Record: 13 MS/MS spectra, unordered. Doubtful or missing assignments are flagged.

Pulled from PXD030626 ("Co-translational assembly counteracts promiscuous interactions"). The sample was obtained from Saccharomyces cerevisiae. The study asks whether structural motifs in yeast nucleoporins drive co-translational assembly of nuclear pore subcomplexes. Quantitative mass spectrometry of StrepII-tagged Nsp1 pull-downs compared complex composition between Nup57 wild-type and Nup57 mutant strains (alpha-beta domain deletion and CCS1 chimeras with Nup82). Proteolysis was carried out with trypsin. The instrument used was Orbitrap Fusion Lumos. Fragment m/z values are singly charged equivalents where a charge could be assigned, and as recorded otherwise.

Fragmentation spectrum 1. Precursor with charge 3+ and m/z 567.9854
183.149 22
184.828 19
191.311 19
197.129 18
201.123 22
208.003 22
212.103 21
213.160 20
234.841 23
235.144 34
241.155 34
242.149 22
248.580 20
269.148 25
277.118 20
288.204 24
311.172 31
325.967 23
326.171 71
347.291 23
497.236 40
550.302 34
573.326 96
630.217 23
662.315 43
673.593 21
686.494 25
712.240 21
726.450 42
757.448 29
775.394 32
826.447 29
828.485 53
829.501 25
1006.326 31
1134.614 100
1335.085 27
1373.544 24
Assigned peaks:
573.33 y5
757.45 y7 +AL
828.49 y8 +A
201.12 b2 +IS
662.32 b6
775.39 b7 +I
311.17 b3-H2O
242.15 VAA internal
Assignment: ISQAFDIVAALPISEK
Posterior probability: 90%
Mods: none | Elemental formula: C78H128N18O24 | Calculated monoisotopic mass: 1700.9349 Da

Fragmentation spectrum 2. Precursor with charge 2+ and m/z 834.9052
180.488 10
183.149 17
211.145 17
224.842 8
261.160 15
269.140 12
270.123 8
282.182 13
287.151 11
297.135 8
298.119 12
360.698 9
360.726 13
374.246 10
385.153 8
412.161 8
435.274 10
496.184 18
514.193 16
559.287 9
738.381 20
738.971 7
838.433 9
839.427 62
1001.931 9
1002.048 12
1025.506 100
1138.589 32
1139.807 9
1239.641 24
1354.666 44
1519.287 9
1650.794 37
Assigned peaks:
435.27 y3 +FIR
738.38 y6 +SSE
839.43 y7 +T
1025.51 y8 +W
1138.59 y9 +L
1239.64 y10 +T
1354.67 y11 +D
297.14 b2-H2O
298.12 b2-NH3
412.16 b3-H2O
514.19 b4-NH3
287.15 a2
261.16 FI internal
Assignment: QWDTLWTSSEFIR
Posterior probability: 99%
Mods: none | Elemental formula: C77H109N19O23 | Calculated monoisotopic mass: 1667.7944 Da

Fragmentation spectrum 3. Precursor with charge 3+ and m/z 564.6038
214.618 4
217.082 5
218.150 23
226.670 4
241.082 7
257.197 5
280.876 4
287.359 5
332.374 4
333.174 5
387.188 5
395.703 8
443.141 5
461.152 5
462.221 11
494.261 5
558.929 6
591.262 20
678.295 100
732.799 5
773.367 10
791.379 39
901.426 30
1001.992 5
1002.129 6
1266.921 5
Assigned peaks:
218.15 y2 +AK
333.17 y3 +D
462.22 y4 +E
591.26 y5 +E
678.30 y6 +S
791.38 y7 +L
257.20 b2 +KK
773.37 b6
387.19 b6 2+
901.43 b7 +Q
558.93 precursor-NH3 3+
217.08 SE internal
461.15 SEED internal
Assignment: KKEEEEQLSEEDAK
Posterior probability: 99%
Mods: none | Elemental formula: C69H114N18O31 | Calculated monoisotopic mass: 1690.7897 Da

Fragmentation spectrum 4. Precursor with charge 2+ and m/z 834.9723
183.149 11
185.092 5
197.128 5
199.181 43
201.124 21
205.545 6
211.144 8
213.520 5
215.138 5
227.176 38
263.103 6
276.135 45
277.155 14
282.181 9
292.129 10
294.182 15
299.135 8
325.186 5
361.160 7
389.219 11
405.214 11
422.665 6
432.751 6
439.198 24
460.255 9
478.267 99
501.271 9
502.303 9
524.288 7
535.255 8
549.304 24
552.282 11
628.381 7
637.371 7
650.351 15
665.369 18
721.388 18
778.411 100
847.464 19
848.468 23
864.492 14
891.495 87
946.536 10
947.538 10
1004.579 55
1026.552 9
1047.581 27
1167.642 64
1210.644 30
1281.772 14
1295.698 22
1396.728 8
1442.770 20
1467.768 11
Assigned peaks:
294.18 y2 +FK
478.27 y4 +PS
549.30 y5 +A
650.35 y6 +T
721.39 y7 +A
778.41 y8 +G
891.50 y9 +L
1004.58 y10 +L
1167.64 y11 +Y
1295.70 y12 +Q
1442.77 y13 +F
227.18 b2 +LI
502.30 b4 +FQ
665.37 b5 +Y
277.16 y2-NH3
460.26 y4-H2O
199.18 a2
637.37 a5
185.09 PS internal
276.14 FQ internal
292.13 QY internal
389.22 IFQ internal
405.21 QYL internal
439.20 FQY internal
552.28 IFQY internal
Assignment: LIFQYLLGATAPSFK
Posterior probability: 99%
Mods: none | Elemental formula: C82H125N17O20 | Calculated monoisotopic mass: 1667.9287 Da

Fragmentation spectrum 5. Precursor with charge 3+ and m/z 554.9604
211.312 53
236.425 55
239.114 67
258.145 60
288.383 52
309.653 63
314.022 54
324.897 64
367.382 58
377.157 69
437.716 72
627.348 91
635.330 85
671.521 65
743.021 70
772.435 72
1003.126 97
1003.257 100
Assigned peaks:
772.44 y6
635.33 b5
258.15 y2-NH3
627.35 y5-NH3
239.11 b2-H2O
377.16 b3-NH3
309.65 b5-NH3 2+
437.72 b7-NH3 2+
Assignment: QQHLQQQQQLQQK
Posterior probability: 60%

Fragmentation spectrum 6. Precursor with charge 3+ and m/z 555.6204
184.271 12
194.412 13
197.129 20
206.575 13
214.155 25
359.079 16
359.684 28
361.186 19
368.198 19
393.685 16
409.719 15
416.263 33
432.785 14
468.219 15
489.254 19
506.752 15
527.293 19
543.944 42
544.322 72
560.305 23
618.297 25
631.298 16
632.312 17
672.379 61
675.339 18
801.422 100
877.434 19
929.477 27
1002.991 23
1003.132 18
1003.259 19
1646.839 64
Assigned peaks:
416.26 y3 +QIR
544.32 y4 +Q
672.38 y5 +Q
801.42 y6 +E
929.48 y7 +Q
527.29 y4-NH3
489.25 b4-H2O
618.30 b5-NH3
359.68 b6-H2O 2+
214.16 a2
Assignment: QLQHQTQEQQQIR
Posterior probability: 90%
Mods: none | Elemental formula: C68H113N25O24 | Calculated monoisotopic mass: 1663.8390 Da

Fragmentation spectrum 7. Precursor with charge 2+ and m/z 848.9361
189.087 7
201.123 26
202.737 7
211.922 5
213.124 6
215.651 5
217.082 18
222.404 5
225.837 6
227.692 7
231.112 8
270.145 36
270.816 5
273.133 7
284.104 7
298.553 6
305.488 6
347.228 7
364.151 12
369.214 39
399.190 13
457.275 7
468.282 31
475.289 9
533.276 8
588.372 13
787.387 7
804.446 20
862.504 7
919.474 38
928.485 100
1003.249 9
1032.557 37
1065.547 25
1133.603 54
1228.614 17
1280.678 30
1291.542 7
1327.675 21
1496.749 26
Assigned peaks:
347.23 y3 +TVK
475.29 y4 +Q
588.37 y5 +I
804.45 y7 +SE
919.47 y8 +D
1032.56 y9 +L
1133.60 y10 +T
1280.68 y11 +F
1496.75 y13 +SE
201.12 b2 +TV
457.28 y4-H2O
270.15 b3-H2O
399.19 b4-H2O
189.09 SE-CO internal
217.08 SE internal
364.15 SEF internal
Assignment: TVSEFTLDSEIQTVK
Posterior probability: 99%
Mods: none | Elemental formula: C74H121N17O28 | Calculated monoisotopic mass: 1695.8567 Da

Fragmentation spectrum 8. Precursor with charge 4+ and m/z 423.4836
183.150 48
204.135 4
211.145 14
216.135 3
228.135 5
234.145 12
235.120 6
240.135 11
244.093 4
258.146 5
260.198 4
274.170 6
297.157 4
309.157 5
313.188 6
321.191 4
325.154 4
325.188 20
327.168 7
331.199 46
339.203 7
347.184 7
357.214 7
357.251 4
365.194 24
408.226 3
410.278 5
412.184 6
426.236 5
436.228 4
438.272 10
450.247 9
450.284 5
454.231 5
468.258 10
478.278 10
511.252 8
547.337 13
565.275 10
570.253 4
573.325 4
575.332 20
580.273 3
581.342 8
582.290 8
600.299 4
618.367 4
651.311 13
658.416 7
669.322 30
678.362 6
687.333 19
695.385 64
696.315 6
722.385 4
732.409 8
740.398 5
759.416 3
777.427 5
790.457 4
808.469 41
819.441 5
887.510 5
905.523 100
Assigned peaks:
450.25 y7 2+
905.52 b8
887.51 b8-H2O
Assignment: LASLMYILYFDLTK
Posterior probability: 40%

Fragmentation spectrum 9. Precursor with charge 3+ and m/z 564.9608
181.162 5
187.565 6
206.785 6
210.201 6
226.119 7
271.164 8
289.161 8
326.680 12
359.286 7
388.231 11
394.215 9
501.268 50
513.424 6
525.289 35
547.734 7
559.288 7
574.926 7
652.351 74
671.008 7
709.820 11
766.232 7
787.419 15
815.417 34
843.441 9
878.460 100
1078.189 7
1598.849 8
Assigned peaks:
289.16 y2 +NR
388.23 y3 +V
525.29 y4 +H
878.46 y7 +PQQ
652.35 b6
326.68 b6 2+
815.42 b7 +Y
787.42 a7
559.29 precursor-NH3 3+
226.12 PQ internal
Assignment: GVRPNQYPQQHVNR
Posterior probability: 90%
Mods: none | Elemental formula: C72H113N27O21 | Calculated monoisotopic mass: 1691.8604 Da

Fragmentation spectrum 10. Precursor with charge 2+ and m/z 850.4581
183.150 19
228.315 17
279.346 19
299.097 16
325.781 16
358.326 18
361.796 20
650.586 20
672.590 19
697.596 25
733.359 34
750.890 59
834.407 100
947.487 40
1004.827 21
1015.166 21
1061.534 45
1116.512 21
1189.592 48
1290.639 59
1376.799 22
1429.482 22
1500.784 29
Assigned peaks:
733.36 y7
834.41 y8 +T
947.49 y9 +I
1061.53 y10 +N
1189.59 y11 +Q
1290.64 y12 +T
1500.78 y14 +PL
750.89 y14 2+
Assignment: AKPLTQNITGTANTNR
Posterior probability: 90%
Mods: none | Elemental formula: C70H122N24O25 | Calculated monoisotopic mass: 1698.9013 Da

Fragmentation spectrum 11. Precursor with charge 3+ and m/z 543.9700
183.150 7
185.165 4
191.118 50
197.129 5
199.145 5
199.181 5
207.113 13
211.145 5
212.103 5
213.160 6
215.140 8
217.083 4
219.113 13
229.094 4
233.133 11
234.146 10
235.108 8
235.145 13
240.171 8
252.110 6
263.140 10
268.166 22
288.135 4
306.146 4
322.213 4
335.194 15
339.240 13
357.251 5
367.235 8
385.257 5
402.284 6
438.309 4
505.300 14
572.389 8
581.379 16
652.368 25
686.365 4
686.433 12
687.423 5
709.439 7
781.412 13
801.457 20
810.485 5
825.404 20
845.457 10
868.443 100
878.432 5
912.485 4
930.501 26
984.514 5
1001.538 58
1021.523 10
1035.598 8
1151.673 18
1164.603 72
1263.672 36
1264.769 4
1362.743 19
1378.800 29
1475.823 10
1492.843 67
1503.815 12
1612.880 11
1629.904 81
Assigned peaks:
686.37 y5
1151.67 y9
1264.77 y10 +I
1378.80 y11 +N
1492.84 y12 +N
252.11 b2 +HN
1475.82 y12-NH3
1629.90 precursor
Assignment: HNNIPIVRPEWVR
Posterior probability: 90%
Mods: none | Elemental formula: C74H116N24O18 | Calculated monoisotopic mass: 1628.8899 Da

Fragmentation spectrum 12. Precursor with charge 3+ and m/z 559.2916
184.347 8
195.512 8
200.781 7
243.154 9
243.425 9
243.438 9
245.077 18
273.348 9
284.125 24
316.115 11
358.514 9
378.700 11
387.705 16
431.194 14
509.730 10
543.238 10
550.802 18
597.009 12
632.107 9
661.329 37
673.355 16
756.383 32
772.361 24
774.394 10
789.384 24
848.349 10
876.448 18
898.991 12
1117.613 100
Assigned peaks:
661.33 y6
789.38 y7 +Q
673.36 b6
387.71 b7 2+ +T
772.36 y7-NH3
543.24 b5-NH3
378.70 b7-H2O 2+
Assignment: KSESQITIQGNTNQK
Posterior probability: 90%
Mods: none | Elemental formula: C68H118N22O27 | Calculated monoisotopic mass: 1674.8537 Da

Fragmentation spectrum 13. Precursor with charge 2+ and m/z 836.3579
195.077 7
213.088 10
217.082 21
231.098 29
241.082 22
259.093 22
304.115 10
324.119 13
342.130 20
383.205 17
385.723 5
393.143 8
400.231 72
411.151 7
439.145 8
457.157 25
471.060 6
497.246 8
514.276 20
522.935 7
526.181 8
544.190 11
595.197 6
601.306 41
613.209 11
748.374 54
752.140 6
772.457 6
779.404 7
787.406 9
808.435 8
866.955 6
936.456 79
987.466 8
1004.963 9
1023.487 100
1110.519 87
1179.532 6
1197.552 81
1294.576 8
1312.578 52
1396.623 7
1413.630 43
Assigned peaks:
400.23 y3 +PQR
514.28 y4 +N
601.31 y5 +S
748.37 y6 +F
936.46 y8 +TS
1023.49 y9 +S
1110.52 y10 +S
1197.55 y11 +S
1312.58 y12 +D
1413.63 y13 +T
259.09 b2 +EE
383.21 y3-NH3
497.25 y4-NH3
1179.53 y11-H2O
1294.58 y12-H2O
241.08 b2-H2O
342.13 b3-H2O
457.16 b4-H2O
544.19 b5-H2O
231.10 a2
217.08 TD internal
304.12 TDS internal
Assignment: EETDSSSTSFSNPQR
Posterior probability: 99%
Mods: none | Elemental formula: C66H102N20O31 | Calculated monoisotopic mass: 1670.7020 Da